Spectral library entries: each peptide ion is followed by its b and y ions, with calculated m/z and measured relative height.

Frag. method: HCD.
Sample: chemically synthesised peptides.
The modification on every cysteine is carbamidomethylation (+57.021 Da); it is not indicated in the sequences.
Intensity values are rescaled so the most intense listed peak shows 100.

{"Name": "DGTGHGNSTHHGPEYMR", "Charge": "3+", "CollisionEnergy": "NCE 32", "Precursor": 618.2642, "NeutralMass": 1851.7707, "mz": [173.056,175.119,274.103,331.125,348.163,376.673,445.203,468.184,469.223,482.697,513.732,525.205,551.226,579.737,598.265,607.772,639.248,664.794,692.785,693.304,695.318,726.280,752.340,761.834,790.345,827.328,840.868,889.398,964.387,1026.457], "intensity": [2,14,2,2,1,1,65,10,9,2,9,2,8,9,3,3,3,6,2,44,31,3,100,14,16,8,2,27,20,3], "ann": ["b2","y1","b3","b4","y5++","y6++","y7++","b5","y3","b10++","y8++","b6","b11++","b12++","y4","y10++","b7","y11++","b14++","y12++","y5","b8","y6","y13++","y14++","b9","y15++","y7","b10","y8"]}

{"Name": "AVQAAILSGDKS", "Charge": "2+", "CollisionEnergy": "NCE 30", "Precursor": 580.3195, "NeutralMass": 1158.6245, "mz": [106.050,171.113,234.145,299.171,349.172,370.208,406.193,441.246,493.225,554.330,606.309,667.414,719.393,790.430,861.468,1088.595], "intensity": [9,10,9,27,4,17,14,19,36,8,36,3,34,53,100,3], "ann": ["y1","b2","y2","b3","y3","b4","y4","b5","y5","b6","y6","b7","y7","y8","y9","y11"]}

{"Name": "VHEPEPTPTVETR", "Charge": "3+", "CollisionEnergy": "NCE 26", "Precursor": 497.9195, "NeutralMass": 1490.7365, "mz": [175.119,237.135,276.167,296.640,345.166,351.693,366.177,395.690,405.209,450.743,463.230,504.278,592.273,605.325,689.325,702.378,790.373,803.426,900.479], "intensity": [4,18,12,2,12,100,32,19,9,4,2,18,48,23,2,87,13,2,3], "ann": ["y1","b2","y2","b5++","b6++","y6++","b3","b7++","y3","y8++","b4","y4","b5","y5","b6","y6","b7","y7","y8"]}

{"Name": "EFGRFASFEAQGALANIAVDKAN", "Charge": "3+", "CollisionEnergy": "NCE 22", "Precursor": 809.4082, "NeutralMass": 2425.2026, "mz": [133.061,447.220,546.288,617.325,664.307,699.826,756.367,791.886,844.452,848.908,905.450,915.489,1147.582], "intensity": [50,25,25,100,25,75,50,50,50,25,75,50,25], "ann": ["y1","y4","y5","y6","b12++","b13++","b14++","b15++","y8","b16++","b17++","y9","b22++"]}

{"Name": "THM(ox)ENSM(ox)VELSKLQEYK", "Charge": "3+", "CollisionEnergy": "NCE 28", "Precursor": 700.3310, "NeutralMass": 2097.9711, "mz": [147.113,239.114,310.176,358.637,386.149,404.732,432.155,439.219,448.248,481.689,504.790,515.192,546.210,567.277,569.311,618.845,629.235,680.361,692.363,716.267,735.879,766.858,792.901,808.456,830.887,857.422,895.488,930.940,962.371,1008.572,1091.413,1137.615,1204.497,1236.683,1291.529], "intensity": [24,100,61,6,15,6,15,12,12,6,12,6,9,15,12,9,9,30,6,12,6,6,9,21,6,18,48,55,12,39,15,30,6,12,3], "ann": ["y1","b2","y2","b6++","b3","y6++","b7++","y3","y7++","b8++","y8++","b4","b9++","y4","y9++","y10++","b5","y5","y11++","b6","y12++","b13++","y13++","y6","b14++","y14++","y7","y15++","b8","y8","b9","y9","b10","y10","b11"]}

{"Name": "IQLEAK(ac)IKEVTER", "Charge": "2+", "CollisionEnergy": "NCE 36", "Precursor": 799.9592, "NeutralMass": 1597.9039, "mz": [175.119,242.150,355.234,405.209,484.277,504.278,522.806,558.325,633.320,679.388,743.417,761.415,874.499,1044.605,1115.642,1244.684,1357.769], "intensity": [35,100,24,20,18,21,7,17,38,28,8,64,53,37,65,63,80], "ann": ["y1","b2","b3","y3","b4","y4","y8++","y9++","y5","y11++","y12++","y6","y7","y8","y9","y10","y11"]}

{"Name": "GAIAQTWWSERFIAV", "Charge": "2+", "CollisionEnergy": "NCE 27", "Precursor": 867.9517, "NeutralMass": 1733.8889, "mz": [118.086,189.123,242.150,302.207,313.187,441.246,542.293,605.377,643.817,717.352,728.373,734.420,773.894,809.412,821.452,914.452,1007.531,1130.526,1193.610,1286.628,1294.658,1422.716,1433.696,1493.754,1546.780], "intensity": [5,29,77,8,77,23,28,25,84,52,12,16,21,11,78,13,100,4,78,17,82,33,31,17,12], "ann": ["y1","y2","b3","y3","b4","b5","b6","y5","b11++","b12++","b7","y6","b13++","b14++","y7","b8","y8","b10","y9","b11","y10","y11","b12","y12","b13"]}

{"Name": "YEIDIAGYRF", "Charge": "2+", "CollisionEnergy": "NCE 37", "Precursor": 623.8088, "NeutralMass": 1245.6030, "mz": [166.086,293.113,322.187,406.197,485.251,521.224,542.272,613.309,726.393,841.420,954.504,1083.547], "intensity": [21,100,5,5,5,10,45,83,85,96,79,21], "ann": ["y1","b2","y2","b3","y3","b4","y4","y5","y6","y7","y8","y9"]}

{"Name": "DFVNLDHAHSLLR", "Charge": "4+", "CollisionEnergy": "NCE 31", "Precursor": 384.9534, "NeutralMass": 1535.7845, "mz": [175.119,263.103,278.496,288.203,313.193,316.839,348.711,354.533,401.287,417.241,474.754,488.319,531.296,588.318,625.378,637.852,696.415,833.474,948.501], "intensity": [46,18,3,36,10,3,10,4,23,77,55,78,43,68,100,5,81,20,20], "ann": ["y1","b2","y7+++","y2","y5++","y8+++","y6++","y9+++","y3","y7++","y8++","y4","y9++","y10++","y5","y11++","y6","y7","y8"]}